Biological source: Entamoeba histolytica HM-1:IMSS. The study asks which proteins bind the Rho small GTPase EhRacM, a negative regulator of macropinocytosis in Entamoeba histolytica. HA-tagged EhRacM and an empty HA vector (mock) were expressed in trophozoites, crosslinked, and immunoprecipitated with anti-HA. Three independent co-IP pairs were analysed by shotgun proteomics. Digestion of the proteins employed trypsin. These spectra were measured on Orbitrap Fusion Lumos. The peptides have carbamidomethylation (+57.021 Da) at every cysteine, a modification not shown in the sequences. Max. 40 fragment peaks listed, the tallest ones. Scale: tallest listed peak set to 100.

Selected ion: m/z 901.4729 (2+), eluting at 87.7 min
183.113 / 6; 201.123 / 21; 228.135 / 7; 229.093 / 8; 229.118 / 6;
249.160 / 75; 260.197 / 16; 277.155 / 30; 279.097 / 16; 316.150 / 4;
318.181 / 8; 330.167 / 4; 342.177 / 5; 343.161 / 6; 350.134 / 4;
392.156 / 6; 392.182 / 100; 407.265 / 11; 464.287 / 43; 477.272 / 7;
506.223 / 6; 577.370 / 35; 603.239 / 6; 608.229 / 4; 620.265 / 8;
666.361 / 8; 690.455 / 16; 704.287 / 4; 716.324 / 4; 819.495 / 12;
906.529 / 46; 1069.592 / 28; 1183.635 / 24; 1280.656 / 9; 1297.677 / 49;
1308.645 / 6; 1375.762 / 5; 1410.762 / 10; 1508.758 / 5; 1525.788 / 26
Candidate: IYDINNYSEILGFLK
How sure: 0.99
Molecular formula: C85H128N18O25
Calculated monoisotopic mass: 1800.9298 Da
Precursor mass error: +0.8 ppm
Intensity explained: 91%
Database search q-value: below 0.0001
From protein: Actinin-like protein, putative (EHI_155290, C4LW82)
Protein positions: 68-82
Neutral mass: 1800.931 Da
Fragment ions:
201.123  int. DI-CO
228.135  int. IN
229.093  int. NN
229.118  int. DI
249.160  a2
260.197  y2
277.155  b2
279.097  int. YD
318.181  int. LGF
330.167  int. SEI
342.177  int. INN
343.161  int. DIN
392.156  int. NNY
392.182  b3
407.265  y3
464.287  y4
506.223  int. YDIN
577.370  y5
690.455  y6
716.324  b6-NH3
819.495  y7
906.529  y8
1069.592  y9
1183.635  y10
1280.656  y11-NH3
1297.677  y11
1410.762  y12
1508.758  y13-NH3
1525.788  y13